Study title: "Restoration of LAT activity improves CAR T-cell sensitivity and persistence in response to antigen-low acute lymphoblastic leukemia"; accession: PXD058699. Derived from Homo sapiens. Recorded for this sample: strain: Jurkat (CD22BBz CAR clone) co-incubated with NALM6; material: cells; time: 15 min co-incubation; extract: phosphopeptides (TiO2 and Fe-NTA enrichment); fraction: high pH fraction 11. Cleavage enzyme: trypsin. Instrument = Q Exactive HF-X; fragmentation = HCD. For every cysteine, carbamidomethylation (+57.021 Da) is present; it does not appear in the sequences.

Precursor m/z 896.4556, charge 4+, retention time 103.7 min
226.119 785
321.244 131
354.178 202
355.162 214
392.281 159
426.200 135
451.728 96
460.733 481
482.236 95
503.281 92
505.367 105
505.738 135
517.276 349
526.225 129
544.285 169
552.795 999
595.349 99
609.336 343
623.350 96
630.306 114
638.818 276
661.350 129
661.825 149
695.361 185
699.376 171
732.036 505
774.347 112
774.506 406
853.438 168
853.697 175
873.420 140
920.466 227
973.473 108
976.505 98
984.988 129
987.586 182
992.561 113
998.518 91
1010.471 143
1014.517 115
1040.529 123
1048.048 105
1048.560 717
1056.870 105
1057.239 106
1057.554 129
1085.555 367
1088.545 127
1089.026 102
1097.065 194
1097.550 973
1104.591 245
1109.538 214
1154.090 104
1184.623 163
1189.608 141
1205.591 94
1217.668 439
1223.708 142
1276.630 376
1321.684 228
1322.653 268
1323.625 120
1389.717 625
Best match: GDPQQQSITHIAIPQEAYNAVHVSGS[Phospho]PTALAAVK[Label:2H(4)]
Assignment confidence: 85%
Runners-up: something else, 15%
PTMs: phosphorylation on S26 and a SILAC label on K34; Calculated monoisotopic mass: 3581.7817 Da; Error: +3.2 ppm; Cleavages seen: 15 of 33; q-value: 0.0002; Protein: Transcriptional regulator QRICH1 (QRICH1, Q2TAL8); Position in protein: 320-353; Protein's organism: Homo sapiens; Measured neutral mass: 3581.793 Da
Matched peaks:
- y3, 321.24
- y4, 392.28
- y5, 505.37
- y8, 774.51
- y10, 998.52
- y11, 1085.56
- y12, 1184.62
- y13, 1321.68
- y13++, 661.35
- y18++, 920.47
- y19++, 984.99
- y21++, 1097.55
- y21+++, 732.04
- y22++, 1154.09
- y23++, 1189.61
- y32++++, 853.44
- b5, 526.23
- b11, 1205.59
- b12, 1276.63
- b12++, 638.82
- b13, 1389.72
- b13++, 695.36
- y11-H3PO4, 987.59
- y13-H3PO4, 1223.71
- y21-H3PO4++, 1048.56
- y21-H2O++, 1088.55
- y21-NH3++, 1089.03
- b12-NH3++, 630.31
- internal-PQ, 226.12
- internal-PQQ, 354.18
- internal-PQE, 355.16
- internal-PQEA, 426.20
- internal-PQQQ, 482.24